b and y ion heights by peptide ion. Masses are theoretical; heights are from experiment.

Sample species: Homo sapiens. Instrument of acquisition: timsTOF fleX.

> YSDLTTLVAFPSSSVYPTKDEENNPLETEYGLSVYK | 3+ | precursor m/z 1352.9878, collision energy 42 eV
479.214=1.00 b4
580.261=0.67 b5
609.361=0.60 y5
794.393=0.58 b7
893.461=0.12 b8
1163.558=0.48 y20^2
1473.698=0.99 y26^2

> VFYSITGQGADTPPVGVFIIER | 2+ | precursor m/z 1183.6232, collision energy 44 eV
417.246=0.55 y3
497.239=0.16 b4
610.324=0.82 b5
677.398=0.37 y5
711.371=0.32 b6
768.393=0.46 b7
833.488=0.58 y7
896.451=0.30 b8
1024.510=0.26 b10
1029.609=0.45 y9
1126.662=0.61 y10
1139.537=0.35 b11
1227.710=0.25 y11
1240.584=1.00 b12
1342.737=0.37 y12
1470.795=0.36 y14
1655.875=0.18 y16

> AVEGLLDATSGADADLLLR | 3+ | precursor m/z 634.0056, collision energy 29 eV
357.177=0.85 b4
472.264=0.51 y9^2
698.372=0.52 b7
700.435=0.43 y6
769.409=0.47 b8
800.931=0.68 y16^2
815.462=0.51 y7
865.452=0.64 y17^2
943.521=0.47 y9
1030.553=0.12 y10
1131.600=1.00 y11
1317.664=0.09 y13

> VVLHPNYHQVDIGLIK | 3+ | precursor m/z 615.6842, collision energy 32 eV
260.197=0.13 y2
312.228=0.15 b3
330.695=0.14 b6^2
430.302=0.11 y4
443.274=0.21 y8^2
449.287=0.31 b4
480.756=0.13 b8^2
511.803=0.19 y9^2
543.386=0.20 y5
544.785=0.15 b9^2
546.340=0.12 b5
593.335=0.16 y10^2
594.320=0.11 b10^2
650.356=0.07 y11^2
651.833=0.24 b11^2
658.413=0.08 y6
660.383=0.07 b6
698.883=1.00 y12^2
708.375=0.23 b12^2
736.886=0.26 b13^2
757.482=0.23 y7
767.412=0.53 y13^2
793.428=0.23 b14^2
823.446=0.27 b7
823.954=0.53 y14^2
849.970=0.09 b15^2
873.489=0.26 y15^2
885.540=0.13 y8
960.505=0.20 b8
1022.599=0.02 y9
1088.564=0.02 b9
1185.663=0.07 y10
1299.706=0.02 y11
1396.758=0.06 y12
1472.765=0.11 b13

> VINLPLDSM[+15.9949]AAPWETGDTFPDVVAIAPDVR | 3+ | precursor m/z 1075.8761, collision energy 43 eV
213.160=0.04 b2
274.187=0.03 y2
327.203=0.11 b3
389.214=0.07 y3
440.287=0.27 b4
486.267=0.35 y4
537.340=0.03 b5
557.304=1.00 y5
576.325=0.30 y11^2
649.859=0.17 y12^2
650.424=0.13 b6
670.388=0.25 y6
700.383=0.10 y13^2
741.425=0.33 y7
757.896=0.06 y14^2
765.451=0.09 b7
786.407=0.03 y15^2
836.931=0.08 y16^2
840.494=0.24 y8
852.483=0.08 b8
901.452=0.04 y17^2
939.562=0.07 y9
994.492=0.03 y18^2
999.518=0.05 b9
1043.018=0.28 y19^2
1054.589=0.03 y10
1070.555=0.15 b10
1078.537=0.08 y20^2
1114.055=0.04 y21^2
1141.592=0.43 b11
1151.642=0.47 y11
1187.573=0.03 y22^2
1231.089=0.05 y23^2
1238.645=0.03 b12
1288.602=0.04 y24^2
1298.710=0.03 y12
1393.671=0.07 y26^2
1399.758=0.05 y13
1424.724=0.06 b13
1514.785=0.03 y14
1553.767=0.03 b14
1571.806=0.03 y15
1654.815=0.02 b15
1672.854=0.06 y16

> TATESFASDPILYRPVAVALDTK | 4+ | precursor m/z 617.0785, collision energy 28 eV
248.160=0.48 y2
476.271=0.20 y4
490.214=0.45 b5
547.309=0.48 y5
616.854=0.55 y11^2
637.283=0.52 b6
646.377=0.31 y6
673.396=1.00 y12^2
708.320=0.30 b7
729.938=0.28 y13^2
778.464=0.85 y14^2
835.977=0.32 y15^2
879.493=0.33 y16^2
910.379=0.29 b9
913.535=0.30 y9
915.012=0.51 y17^2
988.546=0.44 y18^2
1007.432=0.23 b10

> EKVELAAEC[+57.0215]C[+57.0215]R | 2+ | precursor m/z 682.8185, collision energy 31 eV
357.213=0.12 b3
486.256=0.88 b4
495.180=0.39 y3
599.340=0.41 b5
624.223=0.61 y4
670.377=0.47 b6
695.260=0.74 y5
741.414=0.48 b7
766.297=1.00 y6
879.381=0.28 y7
1008.424=0.75 y8
1107.492=0.91 y9

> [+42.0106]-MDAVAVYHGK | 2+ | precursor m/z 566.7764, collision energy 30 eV
289.085=0.43 b2
341.193=0.50 y3
360.122=0.64 b3
459.191=0.64 b4
504.257=1.00 y4
530.228=0.98 b5
603.325=0.46 y5
674.362=0.94 y6
773.430=0.65 y7
792.360=0.59 b7
844.468=0.50 y8
929.419=0.09 b8
959.495=0.50 y9

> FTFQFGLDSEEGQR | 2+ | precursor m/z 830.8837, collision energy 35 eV
360.199=0.37 y3
524.250=0.09 b4
618.284=0.31 y5
671.319=0.26 b5
705.316=0.65 y6
820.343=0.34 y7
841.424=0.20 b7
933.427=0.18 y8
956.451=0.18 b8
990.449=1.00 y9
1412.644=0.32 y12